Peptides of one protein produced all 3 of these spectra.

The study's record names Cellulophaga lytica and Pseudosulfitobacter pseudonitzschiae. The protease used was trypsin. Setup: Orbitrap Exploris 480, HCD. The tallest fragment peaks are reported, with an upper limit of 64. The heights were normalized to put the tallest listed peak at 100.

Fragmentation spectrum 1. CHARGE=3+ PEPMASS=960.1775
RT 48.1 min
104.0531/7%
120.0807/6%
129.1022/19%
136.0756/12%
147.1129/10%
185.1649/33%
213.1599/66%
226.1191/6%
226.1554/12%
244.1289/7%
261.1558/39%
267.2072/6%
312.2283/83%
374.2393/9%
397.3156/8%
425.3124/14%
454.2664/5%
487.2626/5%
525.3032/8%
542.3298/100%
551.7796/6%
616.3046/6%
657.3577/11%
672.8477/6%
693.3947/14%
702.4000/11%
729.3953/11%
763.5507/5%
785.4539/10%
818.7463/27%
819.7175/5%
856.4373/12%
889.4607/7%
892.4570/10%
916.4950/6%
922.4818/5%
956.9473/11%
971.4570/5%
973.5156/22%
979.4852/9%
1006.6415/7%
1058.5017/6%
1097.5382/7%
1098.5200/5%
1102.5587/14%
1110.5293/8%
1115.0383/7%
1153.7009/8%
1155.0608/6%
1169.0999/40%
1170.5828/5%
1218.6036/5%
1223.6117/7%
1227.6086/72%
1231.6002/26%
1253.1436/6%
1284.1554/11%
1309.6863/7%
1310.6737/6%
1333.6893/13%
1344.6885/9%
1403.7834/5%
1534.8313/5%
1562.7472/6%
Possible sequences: {"IVVLPKIDQFYSMIEEGMKDPAINK": "99%"}
Ion assignments:
104.0531/7% Imm-M
120.0807/6% Imm-F
129.1022/19% y1-H2O
136.0756/12% Imm-Y
147.1129/10% y1
185.1649/33% a2
213.1599/66% b2
226.1191/6% ?
226.1554/12% internal PK
244.1289/7% y2-NH3
261.1558/39% y2
267.2072/6% ?
312.2283/83% b3
374.2393/9% y3
397.3156/8% a4
425.3124/14% b4
454.2664/5% internal PKID
487.2626/5% y9^2
525.3032/8% y5-NH3
542.3298/100% y5
551.7796/6% y10^2
616.3046/6% y11^2
657.3577/11% y6
672.8477/6% y12^2
693.3947/14% b12-H2O^2
702.4000/11% b12^2
729.3953/11% internal PKIDQF
763.5507/5% b7
785.4539/10% y7
818.7463/27% ?
819.7175/5% ?
856.4373/12% y22^3
889.4607/7% y23^3
892.4570/10% ?
916.4950/6% y8
922.4818/5% y24^3
956.9473/11% ?
971.4570/5% ?
973.5156/22% y9
979.4852/9% ?
1006.6415/7% b9
1058.5017/6% y18^2
1097.5382/7% ?
1098.5200/5% ?
1102.5587/14% y10
1110.5293/8% ?
1115.0383/7% y19^2
1153.7009/8% b10
1155.0608/6% ?
1169.0999/40% b20^2
1170.5828/5% y20-NH3^2
1218.6036/5% y21-H2O^2
1223.6117/7% ?
1227.6086/72% y21^2
1231.6002/26% y11
1253.1436/6% b22^2
1284.1554/11% y22^2
1309.6863/7% b23^2
1310.6737/6% ?
1333.6893/13% y23^2
1344.6885/9% y12
1403.7834/5% b12
1534.8313/5% b13
1562.7472/6% y14

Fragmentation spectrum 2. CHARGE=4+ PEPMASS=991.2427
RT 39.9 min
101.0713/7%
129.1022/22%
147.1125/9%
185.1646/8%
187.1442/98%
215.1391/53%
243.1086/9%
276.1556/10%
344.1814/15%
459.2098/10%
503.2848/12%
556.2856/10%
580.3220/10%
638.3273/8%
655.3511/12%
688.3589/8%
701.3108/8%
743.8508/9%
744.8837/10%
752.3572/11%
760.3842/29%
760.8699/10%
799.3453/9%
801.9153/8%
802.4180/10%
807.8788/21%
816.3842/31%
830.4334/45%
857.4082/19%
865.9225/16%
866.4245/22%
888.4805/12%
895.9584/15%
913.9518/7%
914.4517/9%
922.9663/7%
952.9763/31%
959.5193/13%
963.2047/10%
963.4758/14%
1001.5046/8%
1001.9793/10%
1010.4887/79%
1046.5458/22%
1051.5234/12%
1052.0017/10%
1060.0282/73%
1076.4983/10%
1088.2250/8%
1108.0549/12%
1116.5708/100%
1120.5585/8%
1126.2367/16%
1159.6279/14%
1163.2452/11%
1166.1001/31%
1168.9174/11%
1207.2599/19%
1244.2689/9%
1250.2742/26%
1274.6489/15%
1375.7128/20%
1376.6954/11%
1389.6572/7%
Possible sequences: {"TLEDQNDFLKANNQVLVDNMGNLTDLSAKGAENLEK": "99%"}
Ion assignments:
101.0713/7% Imm-Q
129.1022/22% y1-H2O
147.1125/9% y1
185.1646/8% ?
187.1442/98% a2
215.1391/53% b2
243.1086/9% internal QN
276.1556/10% y2
344.1814/15% b3
459.2098/10% b4
503.2848/12% y4
556.2856/10% ?
580.3220/10% y11^2
638.3273/8% ?
655.3511/12% ?
688.3589/8% y13^2
701.3108/8% b6
743.8508/9% b13-NH3^2
744.8837/10% ?
752.3572/11% b13^2
760.3842/29% y7
760.8699/10% ?
799.3453/9% ?
801.9153/8% y15^2
802.4180/10% y15^2+i
807.8788/21% b14-NH3^2
816.3842/31% b14^2
830.4334/45% y16^2
857.4082/19% b15-NH3^2
865.9225/16% b15^2
866.4245/22% b15^2+i
888.4805/12% y8
895.9584/15% y17^2
913.9518/7% b16-NH3^2
914.4517/9% b16-NH3^2+i
922.9663/7% ?
952.9763/31% y18^2
959.5193/13% y9
963.2047/10% ?
963.4758/14% b17-NH3^2
1001.5046/8% ?
1001.9793/10% y19-NH3^2
1010.4887/79% y19^2
1046.5458/22% y10
1051.5234/12% y20-NH3^2
1052.0017/10% ?
1060.0282/73% y20^2
1076.4983/10% b9
1088.2250/8% ?
1108.0549/12% y21-NH3^2
1116.5708/100% y21^2
1120.5585/8% ?
1126.2367/16% ?
1159.6279/14% y11
1163.2452/11% ?
1166.1001/31% y22^2
1168.9174/11% ?
1207.2599/19% ?
1244.2689/9% ?
1250.2742/26% ?
1274.6489/15% y12
1375.7128/20% y13
1376.6954/11% ?
1389.6572/7% b12

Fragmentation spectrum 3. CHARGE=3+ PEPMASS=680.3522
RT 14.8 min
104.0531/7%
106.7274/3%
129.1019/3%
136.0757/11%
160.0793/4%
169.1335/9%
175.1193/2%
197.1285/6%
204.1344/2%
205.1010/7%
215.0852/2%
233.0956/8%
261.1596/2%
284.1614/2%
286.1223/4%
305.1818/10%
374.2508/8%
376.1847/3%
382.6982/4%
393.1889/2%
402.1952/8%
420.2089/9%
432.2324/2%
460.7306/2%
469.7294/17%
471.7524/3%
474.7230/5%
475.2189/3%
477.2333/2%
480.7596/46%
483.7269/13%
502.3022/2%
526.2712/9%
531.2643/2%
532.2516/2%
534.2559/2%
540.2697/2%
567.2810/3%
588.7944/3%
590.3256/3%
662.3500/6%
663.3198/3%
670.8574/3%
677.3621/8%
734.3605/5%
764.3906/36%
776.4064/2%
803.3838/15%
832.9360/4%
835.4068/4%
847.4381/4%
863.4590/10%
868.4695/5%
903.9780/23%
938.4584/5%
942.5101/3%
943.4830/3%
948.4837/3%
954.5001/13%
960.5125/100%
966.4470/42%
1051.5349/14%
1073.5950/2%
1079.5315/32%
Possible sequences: {"MTAAGRSQYIPVSSTDKAR": "99%"}
Ion assignments:
104.0531/7% Imm-M
106.7274/3% ?
129.1019/3% ?
136.0757/11% Imm-Y
160.0793/4% ?
169.1335/9% internal PV-CO
175.1193/2% y1
197.1285/6% internal PV
204.1344/2% ?
205.1010/7% a2
215.0852/2% b2-H2O
233.0956/8% b2
261.1596/2% ?
284.1614/2% internal PVS
286.1223/4% b3-H2O
305.1818/10% ?
374.2508/8% y3
376.1847/3% ?
382.6982/4% y7^2
393.1889/2% b8-H2O^2
402.1952/8% b8^2
420.2089/9% ?
432.2324/2% y8^2
460.7306/2% ?
469.7294/17% ?
471.7524/3% y9-H2O^2
474.7230/5% b9-H2O^2
475.2189/3% b9-NH3^2
477.2333/2% ?
480.7596/46% y9^2
483.7269/13% b9^2
502.3022/2% ?
526.2712/9% ?
531.2643/2% b10-H2O^2
532.2516/2% ?
534.2559/2% ?
540.2697/2% b10^2
567.2810/3% ?
588.7944/3% b11^2
590.3256/3% y5
662.3500/6% ?
663.3198/3% ?
670.8574/3% ?
677.3621/8% y6
734.3605/5% ?
764.3906/36% y7
776.4064/2% ?
803.3838/15% b8
832.9360/4% y15^2
835.4068/4% ?
847.4381/4% ?
863.4590/10% y8
868.4695/5% ?
903.9780/23% y17^2
938.4584/5% a9
942.5101/3% y9-H2O
943.4830/3% y9-NH3
948.4837/3% ?
954.5001/13% y18^2
960.5125/100% y9
966.4470/42% b9
1051.5349/14% a10
1073.5950/2% y10
1079.5315/32% b10

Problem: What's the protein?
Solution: OmpA/MotB domain protein (Celly_2774, F0RB14, Cellulophaga lytica).

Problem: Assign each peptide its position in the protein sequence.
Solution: TLEDQNDFLKANNQVLVDNMGNLTDLSAKGAENLEK (63-98), MTAAGRSQYIPVSSTDKAR (237-255), IVVLPKIDQFYSMIEEGMKDPAINK (261-285).

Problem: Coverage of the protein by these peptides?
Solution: Sequence coverage is 28% (80 of 285 residues).